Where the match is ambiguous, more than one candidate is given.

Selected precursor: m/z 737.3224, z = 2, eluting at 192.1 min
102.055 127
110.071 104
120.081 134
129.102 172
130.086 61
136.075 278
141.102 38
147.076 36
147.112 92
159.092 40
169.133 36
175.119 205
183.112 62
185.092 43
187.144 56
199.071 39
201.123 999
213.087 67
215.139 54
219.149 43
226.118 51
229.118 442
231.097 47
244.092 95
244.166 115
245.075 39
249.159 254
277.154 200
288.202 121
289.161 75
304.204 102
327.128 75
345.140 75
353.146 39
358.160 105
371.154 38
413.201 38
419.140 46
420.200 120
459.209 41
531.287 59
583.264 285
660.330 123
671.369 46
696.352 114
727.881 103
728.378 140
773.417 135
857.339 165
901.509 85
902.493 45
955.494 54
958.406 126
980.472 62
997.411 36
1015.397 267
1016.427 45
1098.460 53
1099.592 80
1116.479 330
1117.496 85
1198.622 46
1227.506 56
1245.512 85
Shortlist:
  DLETGTC[Carboxymethyl]IYMNR, 99%
Molecular formula: C60H96N16O23S2
Precursor mass error: +1.8 ppm
Explained intensity: 54%
Bond coverage: 9 of 11
Precursor neutral mass: 1472.630 Da
Termini: one end was not made by the enzyme
Order not shown by the fragments: D1-L2, T6-C7
Matched peaks:
| m/z | ion |
|---|---|
| 201.12 | a(2) |
| 229.12 | b(2) |
| 1116.48 | y(9) |
| 583.26 | y(4) |
| 136.08 | Y immonium |
| 249.16 | internal IY-CO |
| 175.12 | y(1) |
| 277.15 | internal IY |
| 102.06 | E immonium |
| 958.41 | y(7) |
| 420.20 | y(3) |
| 696.35 | y(5) |
| 358.16 | b(3) |
| 1245.51 | y(10) |
| 289.16 | y(2) |
| 213.09 | internal ET-H2O |
| 1227.51 | y(10)-H2O |
| 1098.46 | y(9)-H2O |
| 231.10 | internal ET |
| 459.21 | b(4) |

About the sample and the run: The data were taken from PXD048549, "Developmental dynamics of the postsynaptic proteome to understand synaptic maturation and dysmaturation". Species listed for the study: Callithrix jacchus and Mus musculus. Experimental condition: health: normal; time: adult; extract: postsynaptic density fraction. Proteins were cut into peptides with trypsin. The instrument was Q Exactive HF-X, and the fragmentation method was HCD.